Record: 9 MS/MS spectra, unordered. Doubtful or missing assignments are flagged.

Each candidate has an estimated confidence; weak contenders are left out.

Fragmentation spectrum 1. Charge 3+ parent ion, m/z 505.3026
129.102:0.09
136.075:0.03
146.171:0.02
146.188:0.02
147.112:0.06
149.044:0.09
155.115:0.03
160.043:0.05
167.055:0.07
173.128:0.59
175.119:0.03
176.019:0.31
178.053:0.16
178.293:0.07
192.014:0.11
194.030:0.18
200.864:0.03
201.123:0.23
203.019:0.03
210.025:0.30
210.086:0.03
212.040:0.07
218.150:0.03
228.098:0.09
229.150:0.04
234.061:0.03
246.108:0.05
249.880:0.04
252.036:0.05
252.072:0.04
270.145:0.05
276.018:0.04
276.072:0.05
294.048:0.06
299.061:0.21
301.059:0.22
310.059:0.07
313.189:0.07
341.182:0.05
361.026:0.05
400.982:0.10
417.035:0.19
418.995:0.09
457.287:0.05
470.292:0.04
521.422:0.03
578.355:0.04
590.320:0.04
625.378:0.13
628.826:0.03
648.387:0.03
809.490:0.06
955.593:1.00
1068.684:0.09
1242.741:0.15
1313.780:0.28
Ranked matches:
1) SLALLTVEKTVSPR	about even
Precursor neutral mass: 1512.886 Da
Assigned peaks: a2 at 173.128, y1 at 175.119, b2 at 201.123, b11^2+ at 578.355, y12-H2O^2+ at 648.387, b8-H2O at 809.490, b9 at 955.593, b12 at 1242.741, y12 at 1313.780

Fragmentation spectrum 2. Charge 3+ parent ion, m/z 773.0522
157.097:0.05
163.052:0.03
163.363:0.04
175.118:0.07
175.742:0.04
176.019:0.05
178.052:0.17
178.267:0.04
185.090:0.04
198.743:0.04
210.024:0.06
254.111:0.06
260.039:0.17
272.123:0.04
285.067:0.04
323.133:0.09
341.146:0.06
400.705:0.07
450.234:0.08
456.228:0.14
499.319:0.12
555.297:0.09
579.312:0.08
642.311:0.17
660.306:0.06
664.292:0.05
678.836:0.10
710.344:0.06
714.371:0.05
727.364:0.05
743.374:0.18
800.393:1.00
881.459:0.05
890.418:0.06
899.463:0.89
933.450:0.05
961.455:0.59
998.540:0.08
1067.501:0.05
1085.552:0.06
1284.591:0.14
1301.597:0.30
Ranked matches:
1) SPLDKDAYAPSSSVVGTSVGSHR	almost certain
Formula: C98H157N29O36
Calculated mass: 2316.1346 Da
Intensity explained: 73%
Backbone bonds with an ion: 12 of 22
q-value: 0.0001
Precursor neutral mass: 2316.135 Da
Stretches of unproven order: S1-P2, L3-A7, P10-S12, T17-S18, G20-H22
Assigned peaks: a2 at 157.097, y1 at 175.118, b2 at 185.090, internal-PSS-H2O at 254.111, internal-PSS at 272.123, y8^2+ at 400.705, y9^2+ at 450.234, y4 at 456.228, y5 at 555.297, b13^2+ at 660.306, y14^2+ at 678.836, y15^2+ at 714.371, b7 at 727.364, y7 at 743.374, y8 at 800.393, y9-H2O at 881.459, b8 at 890.418, y9 at 899.463, b9 at 961.455, y10 at 998.540, y11 at 1085.552, b13-H2O at 1301.597

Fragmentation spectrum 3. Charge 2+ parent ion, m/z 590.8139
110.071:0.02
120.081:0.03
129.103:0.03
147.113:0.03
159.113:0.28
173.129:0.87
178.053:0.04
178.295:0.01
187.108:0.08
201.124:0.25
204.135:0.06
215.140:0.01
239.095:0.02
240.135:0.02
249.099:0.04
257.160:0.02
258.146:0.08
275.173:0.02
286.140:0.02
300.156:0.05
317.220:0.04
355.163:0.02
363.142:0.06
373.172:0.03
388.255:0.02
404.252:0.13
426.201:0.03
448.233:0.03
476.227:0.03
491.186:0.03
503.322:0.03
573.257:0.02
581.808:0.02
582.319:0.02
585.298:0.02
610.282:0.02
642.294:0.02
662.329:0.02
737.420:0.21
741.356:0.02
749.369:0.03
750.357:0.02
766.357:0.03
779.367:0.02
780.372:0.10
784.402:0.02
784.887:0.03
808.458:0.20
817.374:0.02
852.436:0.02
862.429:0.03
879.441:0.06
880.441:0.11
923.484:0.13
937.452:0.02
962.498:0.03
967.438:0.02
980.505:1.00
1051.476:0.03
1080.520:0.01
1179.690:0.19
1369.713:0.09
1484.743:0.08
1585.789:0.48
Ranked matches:
1) SLGDAFSVSLGK	almost certain
Formula: C52H85N13O18
Calculated mass: 1179.6136 Da
Intensity explained: 60%
Backbone bonds with an ion: 9 of 11
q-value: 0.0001
Precursor neutral mass: 1179.613 Da
Stretches of unproven order: S1-L2, F6-S7
Assigned peaks: imm(F) at 120.081, y1-H2O at 129.103, y1 at 147.113, a2 at 173.129, y2-NH3 at 187.108, b2 at 201.124, y2 at 204.135, b3-H2O at 240.135, b3 at 258.146, internal-LGD at 286.140, y3 at 317.220, b4-H2O at 355.163, b4 at 373.172, y4 at 404.252, b5-H2O at 426.201, y5 at 503.322, p-H2O^2+ at 581.808, y7 at 737.420, y8 at 808.458, y9 at 923.484, y10-H2O at 962.498, y10 at 980.505

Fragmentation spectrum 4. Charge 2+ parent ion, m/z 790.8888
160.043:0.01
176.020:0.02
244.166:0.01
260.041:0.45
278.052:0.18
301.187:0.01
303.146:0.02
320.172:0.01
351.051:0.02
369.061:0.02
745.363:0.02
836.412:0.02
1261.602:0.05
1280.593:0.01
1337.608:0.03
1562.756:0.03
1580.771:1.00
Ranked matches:
1) YRPEAQPYSSTGPK	highly likely
Formula: C70H105N19O23
Calculated mass: 1579.7631 Da
Intensity explained: 62%
Backbone bonds with an ion: 4 of 13
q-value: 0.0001
Precursor neutral mass: 1579.763 Da
Stretches of unproven order: Y1-R2, P3-Q6, P7-T11, P13-K14
Assigned peaks: y2 at 244.166, y3 at 301.187, b2-NH3 at 303.146, b2 at 320.172, b6 at 745.363, y8 at 836.412, y12 at 1261.602, b11 at 1280.593, b12 at 1337.608, p at 1580.771

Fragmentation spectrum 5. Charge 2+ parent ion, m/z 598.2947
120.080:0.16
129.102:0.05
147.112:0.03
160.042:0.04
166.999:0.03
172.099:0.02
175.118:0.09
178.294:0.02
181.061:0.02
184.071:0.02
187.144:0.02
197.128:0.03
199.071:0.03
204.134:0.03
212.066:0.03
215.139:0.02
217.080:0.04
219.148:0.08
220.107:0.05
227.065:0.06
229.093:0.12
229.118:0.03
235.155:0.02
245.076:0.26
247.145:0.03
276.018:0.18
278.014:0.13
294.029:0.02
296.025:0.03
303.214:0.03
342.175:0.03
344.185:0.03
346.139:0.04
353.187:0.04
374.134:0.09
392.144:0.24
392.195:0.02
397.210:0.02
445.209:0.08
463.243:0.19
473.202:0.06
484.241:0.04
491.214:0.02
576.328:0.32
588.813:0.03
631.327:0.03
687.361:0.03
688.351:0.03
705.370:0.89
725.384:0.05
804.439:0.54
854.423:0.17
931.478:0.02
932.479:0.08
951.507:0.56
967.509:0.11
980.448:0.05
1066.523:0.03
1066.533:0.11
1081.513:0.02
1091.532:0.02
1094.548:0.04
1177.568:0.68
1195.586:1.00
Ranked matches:
1) EDFVEIC[Carbamidomethyl]KR	almost certain
Formula: C51H82N14O17S
Calculated mass: 1194.5703 Da
Intensity explained: 52%
Backbone bonds with an ion: 8 of 8
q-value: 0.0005
Precursor neutral mass: 1194.575 Da
Stretches of unproven order: none
Assigned peaks: imm(F) at 120.080, y1 at 175.118, a2 at 217.080, internal-FV-CO at 219.148, b2-H2O at 227.065, internal-VE at 229.118, b2 at 245.076, internal-FV at 247.145, y2 at 303.214, y5-H2O^2+ at 344.185, y5^2+ at 353.187, b3-H2O at 374.134, b3 at 392.144, y3 at 463.243, b4-H2O at 473.202, b4 at 491.214, y4 at 576.328, y5-H2O at 687.361, y5 at 705.370, y6 at 804.439, y7 at 951.507, y8 at 1066.533

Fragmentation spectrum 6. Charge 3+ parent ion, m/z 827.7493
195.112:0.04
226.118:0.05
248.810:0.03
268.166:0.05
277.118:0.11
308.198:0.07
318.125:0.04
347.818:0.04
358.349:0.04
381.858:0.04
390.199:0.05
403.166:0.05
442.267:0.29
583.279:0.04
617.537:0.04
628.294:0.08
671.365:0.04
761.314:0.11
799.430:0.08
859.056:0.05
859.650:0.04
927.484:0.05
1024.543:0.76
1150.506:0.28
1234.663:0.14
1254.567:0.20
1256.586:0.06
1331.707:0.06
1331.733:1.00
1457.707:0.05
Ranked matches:
1) FELPM[Oxidation]GTTEQPPLPQQTQPPTK	highly likely
Formula: C110H173N27O36S
Calculated mass: 2480.2257 Da
Intensity explained: 78%
Backbone bonds with an ion: 9 of 21
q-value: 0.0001
Precursor neutral mass: 2480.226 Da
Stretches of unproven order: F1-E2, P4-Q10, P12-L13, T17-Q18, P19-K22
Assigned peaks: internal-PP at 195.112, internal-QP at 226.118, b2 at 277.118, internal-PPL at 308.198, b3 at 390.199, internal-PM[Oxidation]GT at 403.166, y4 at 442.267, internal-PQQTQ at 583.279, y6 at 671.365, y7 at 799.430, y8 at 927.484, y9 at 1024.543, b10 at 1150.506, y11 at 1234.663, y12 at 1331.733, b13 at 1457.707

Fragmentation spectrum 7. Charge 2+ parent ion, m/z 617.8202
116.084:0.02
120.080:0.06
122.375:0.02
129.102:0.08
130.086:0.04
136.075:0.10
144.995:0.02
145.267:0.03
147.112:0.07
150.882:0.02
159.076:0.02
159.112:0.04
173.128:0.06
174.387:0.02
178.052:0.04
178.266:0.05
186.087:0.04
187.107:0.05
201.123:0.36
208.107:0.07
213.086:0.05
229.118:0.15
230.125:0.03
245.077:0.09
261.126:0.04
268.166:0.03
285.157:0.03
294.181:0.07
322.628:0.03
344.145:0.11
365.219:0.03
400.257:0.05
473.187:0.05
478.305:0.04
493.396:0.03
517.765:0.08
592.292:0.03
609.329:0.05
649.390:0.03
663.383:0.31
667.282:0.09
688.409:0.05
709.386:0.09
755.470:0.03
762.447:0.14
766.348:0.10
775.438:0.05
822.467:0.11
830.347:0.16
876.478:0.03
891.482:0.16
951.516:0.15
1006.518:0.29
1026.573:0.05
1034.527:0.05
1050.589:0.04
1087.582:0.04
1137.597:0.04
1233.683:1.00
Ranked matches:
1) DLDEVGQLAFK	almost certain
Formula: C55H87N13O19
Calculated mass: 1233.6241 Da
Intensity explained: 38%
Backbone bonds with an ion: 8 of 10
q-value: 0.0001
Precursor neutral mass: 1233.626 Da
Stretches of unproven order: D1-L2, G6-Q7
Assigned peaks: imm(F) at 120.080, y1-H2O at 129.102, y1-NH3 at 130.086, y1 at 147.112, a2 at 201.123, b2 at 229.118, internal-VGQ at 285.157, y2 at 294.181, b3 at 344.145, y3 at 365.219, b4 at 473.187, y4 at 478.305, y6 at 663.383, y7 at 762.447, y8 at 891.482, y9 at 1006.518

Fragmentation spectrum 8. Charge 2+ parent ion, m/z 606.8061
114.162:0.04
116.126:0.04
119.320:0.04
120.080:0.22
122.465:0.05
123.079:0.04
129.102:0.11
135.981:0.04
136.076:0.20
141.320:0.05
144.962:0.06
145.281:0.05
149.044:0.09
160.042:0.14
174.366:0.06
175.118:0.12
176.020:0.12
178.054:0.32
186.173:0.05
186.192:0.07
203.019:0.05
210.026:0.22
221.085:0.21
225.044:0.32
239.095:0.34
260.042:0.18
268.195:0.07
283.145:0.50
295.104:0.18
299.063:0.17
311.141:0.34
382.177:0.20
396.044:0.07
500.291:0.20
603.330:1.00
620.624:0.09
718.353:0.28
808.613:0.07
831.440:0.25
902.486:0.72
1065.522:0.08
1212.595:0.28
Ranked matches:
1) FYALDPSFPR	almost certain
Formula: C59H81N13O15
Calculated mass: 1211.5975 Da
Intensity explained: 50%
Backbone bonds with an ion: 6 of 9
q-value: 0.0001
Precursor neutral mass: 1211.598 Da
Stretches of unproven order: P6-P9
Assigned peaks: imm(F) at 120.080, imm(Y) at 136.076, y1 at 175.118, a2 at 283.145, b2 at 311.141, b3 at 382.177, y5 at 603.330, y6 at 718.353, y7 at 831.440, y8 at 902.486, y9 at 1065.522

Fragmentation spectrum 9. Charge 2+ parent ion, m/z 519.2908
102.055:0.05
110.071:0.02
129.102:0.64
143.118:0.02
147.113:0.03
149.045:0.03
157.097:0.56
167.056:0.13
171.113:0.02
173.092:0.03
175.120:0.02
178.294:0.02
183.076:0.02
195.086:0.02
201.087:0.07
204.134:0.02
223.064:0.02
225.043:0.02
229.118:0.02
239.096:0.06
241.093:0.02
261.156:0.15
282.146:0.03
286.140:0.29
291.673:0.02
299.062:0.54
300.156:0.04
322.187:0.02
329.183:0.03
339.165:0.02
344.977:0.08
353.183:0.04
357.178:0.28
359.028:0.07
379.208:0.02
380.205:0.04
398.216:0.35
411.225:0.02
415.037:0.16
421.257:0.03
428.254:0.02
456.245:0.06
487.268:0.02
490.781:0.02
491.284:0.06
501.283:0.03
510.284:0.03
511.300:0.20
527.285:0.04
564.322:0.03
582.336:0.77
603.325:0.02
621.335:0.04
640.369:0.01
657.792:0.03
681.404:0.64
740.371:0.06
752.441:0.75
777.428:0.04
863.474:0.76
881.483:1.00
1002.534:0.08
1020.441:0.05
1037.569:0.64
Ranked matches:
1) GVEAVAIHGGK	almost certain
Formula: C45H76N14O14
Calculated mass: 1036.5665 Da
Intensity explained: 83%
Backbone bonds with an ion: 10 of 10
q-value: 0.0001
Precursor neutral mass: 1036.567 Da
Stretches of unproven order: none
Assigned peaks: imm(E) at 102.055, imm(H) at 110.071, a2 at 129.102, internal-AV-CO at 143.118, y1 at 147.113, b2 at 157.097, internal-AV at 171.113, internal-EA-CO at 173.092, internal-EA-H2O at 183.076, internal-HG at 195.086, internal-EA at 201.087, y2 at 204.134, internal-VE at 229.118, y3 at 261.156, internal-VEA-H2O at 282.146, b3 at 286.140, y6^2+ at 291.673, internal-VEA at 300.156, internal-AIH at 322.187, a4 at 329.183, b4-H2O at 339.165, b4 at 357.178, internal-AIHG at 379.208, y4-H2O at 380.205, y4 at 398.216, internal-VAIH at 421.257, a5 at 428.254, b5 at 456.245, y10^2+ at 490.781, p-H2O^2+ at 510.284, y5 at 511.300, b6 at 527.285, y6 at 582.336, b7 at 640.369, y7 at 681.404, y8 at 752.441, b8 at 777.428, y9-H2O at 863.474, y9 at 881.483, p at 1037.569

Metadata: The sample comes from Mus musculus. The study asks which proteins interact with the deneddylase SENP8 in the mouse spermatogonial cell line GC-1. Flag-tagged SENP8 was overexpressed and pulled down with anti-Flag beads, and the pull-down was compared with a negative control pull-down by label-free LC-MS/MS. Proteins were proteolysed with trypsin. The mass spectrometer was Orbitrap Fusion Lumos. These are deconvoluted peaks, so an ion of higher charge, the precursor included, can appear at its 1+ m/z.